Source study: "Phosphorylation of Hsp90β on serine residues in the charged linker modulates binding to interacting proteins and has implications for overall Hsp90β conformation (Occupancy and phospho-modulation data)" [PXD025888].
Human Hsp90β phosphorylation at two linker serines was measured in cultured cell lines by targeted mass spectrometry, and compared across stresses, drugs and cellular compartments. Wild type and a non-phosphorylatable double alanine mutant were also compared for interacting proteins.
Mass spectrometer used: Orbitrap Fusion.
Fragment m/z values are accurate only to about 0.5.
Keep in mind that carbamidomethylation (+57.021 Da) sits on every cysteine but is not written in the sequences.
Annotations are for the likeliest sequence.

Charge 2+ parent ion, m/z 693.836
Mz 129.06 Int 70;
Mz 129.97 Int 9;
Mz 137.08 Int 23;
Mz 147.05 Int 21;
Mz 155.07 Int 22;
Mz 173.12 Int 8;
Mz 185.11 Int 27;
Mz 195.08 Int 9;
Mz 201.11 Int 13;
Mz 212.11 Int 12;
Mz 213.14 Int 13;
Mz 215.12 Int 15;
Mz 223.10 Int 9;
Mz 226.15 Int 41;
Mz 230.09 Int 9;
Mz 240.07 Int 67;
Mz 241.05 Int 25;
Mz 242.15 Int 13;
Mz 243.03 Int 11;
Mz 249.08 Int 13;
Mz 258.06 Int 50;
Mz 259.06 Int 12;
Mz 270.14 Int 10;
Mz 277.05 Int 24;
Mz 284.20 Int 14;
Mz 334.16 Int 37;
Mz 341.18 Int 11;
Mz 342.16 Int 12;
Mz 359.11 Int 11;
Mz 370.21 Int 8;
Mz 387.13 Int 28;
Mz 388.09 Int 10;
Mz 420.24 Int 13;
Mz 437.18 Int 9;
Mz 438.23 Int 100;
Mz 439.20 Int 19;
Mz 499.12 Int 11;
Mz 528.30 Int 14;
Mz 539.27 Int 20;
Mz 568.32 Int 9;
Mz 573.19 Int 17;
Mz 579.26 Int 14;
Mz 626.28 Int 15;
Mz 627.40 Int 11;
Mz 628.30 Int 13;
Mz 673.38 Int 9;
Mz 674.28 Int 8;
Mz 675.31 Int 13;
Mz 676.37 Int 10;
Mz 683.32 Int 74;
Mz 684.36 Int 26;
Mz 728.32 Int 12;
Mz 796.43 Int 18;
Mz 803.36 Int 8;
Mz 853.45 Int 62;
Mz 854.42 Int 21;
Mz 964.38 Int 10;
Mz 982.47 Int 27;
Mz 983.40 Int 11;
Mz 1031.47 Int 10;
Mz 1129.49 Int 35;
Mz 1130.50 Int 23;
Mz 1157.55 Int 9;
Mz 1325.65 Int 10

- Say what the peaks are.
  438.23 is y4, 683.32 is y7, 240.07 is b2-H2O, 853.45 is y9, 258.06 is b2, 226.15 is y2, 1129.49 is y11, 387.13 is b3-H2O, 982.47 is y10, 684.36 is y7 iso1, 1130.50 is y11 iso1, 137.08 is y1-H2O, 155.07 is y1, 854.42 is y9 iso1, 539.27 is y5, 439.20 is y4 iso1, 796.43 is y8, 573.19 is b5-H2O, 626.28 is y6, 420.24 is y4-H2O, 342.16 is y7^2, 341.18 is y3, 983.40 is y10 iso1, 230.09 is a2

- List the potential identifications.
  EQFEGLGSTPDAK(+8)
P(correct): 0.99